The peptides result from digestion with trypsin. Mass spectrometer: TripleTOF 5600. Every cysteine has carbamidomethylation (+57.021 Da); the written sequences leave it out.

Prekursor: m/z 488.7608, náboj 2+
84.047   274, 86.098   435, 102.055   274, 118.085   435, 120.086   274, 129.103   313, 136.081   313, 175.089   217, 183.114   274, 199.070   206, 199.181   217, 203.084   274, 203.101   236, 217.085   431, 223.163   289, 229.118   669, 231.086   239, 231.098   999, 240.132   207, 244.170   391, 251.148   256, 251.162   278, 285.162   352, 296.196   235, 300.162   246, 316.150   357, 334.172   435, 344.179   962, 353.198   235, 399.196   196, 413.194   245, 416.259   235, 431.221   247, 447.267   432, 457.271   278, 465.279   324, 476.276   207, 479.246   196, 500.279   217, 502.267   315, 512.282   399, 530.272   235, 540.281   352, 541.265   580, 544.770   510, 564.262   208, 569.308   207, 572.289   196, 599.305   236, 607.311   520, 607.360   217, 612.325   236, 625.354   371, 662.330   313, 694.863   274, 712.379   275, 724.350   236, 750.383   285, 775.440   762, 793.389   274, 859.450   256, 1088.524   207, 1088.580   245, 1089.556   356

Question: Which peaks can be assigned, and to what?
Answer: 118.085 -> y1 +V, 231.098 -> b2 +TE, 344.179 -> b3 +L, 457.271 -> b4 +I, 859.450 -> b8, 229.118 -> y2-H2O, 316.150 -> y3-H2O, 625.354 -> b6-H2O, 712.379 -> b7-H2O, 203.101 -> a2, 86.098 -> immonium L/I, 102.055 -> immonium E

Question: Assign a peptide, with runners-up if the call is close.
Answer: TELISVSEV
Match confidence: 95%

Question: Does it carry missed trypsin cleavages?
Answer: Missed cleavages: none.